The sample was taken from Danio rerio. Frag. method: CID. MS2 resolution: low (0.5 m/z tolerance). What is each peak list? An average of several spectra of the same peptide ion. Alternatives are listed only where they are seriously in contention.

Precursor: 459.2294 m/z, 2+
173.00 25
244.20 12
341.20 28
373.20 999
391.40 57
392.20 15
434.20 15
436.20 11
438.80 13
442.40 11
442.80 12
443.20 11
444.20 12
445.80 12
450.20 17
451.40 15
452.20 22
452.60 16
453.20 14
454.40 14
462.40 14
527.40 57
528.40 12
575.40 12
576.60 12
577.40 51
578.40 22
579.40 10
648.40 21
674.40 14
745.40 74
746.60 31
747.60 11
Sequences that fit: {"GDPAWFPK": "99%"}
Mods: none
Formula: C45H60N10O11
Calculated mass: 916.4443 Da
Explained intensity: 83%
Residues the ladder does not order: G1-D2, F6-K8
Marked peaks: 173.00 [b2], 341.20 [b4], 373.20 [y3-H2O or y6++], 391.40 [y3], 392.20 [y3 M+1], 527.40 [b5], 528.40 [b5 M+1], 577.40 [y4], 578.40 [y4 M+1], 648.40 [y5], 745.40 [y6], 746.60 [y6 M+1]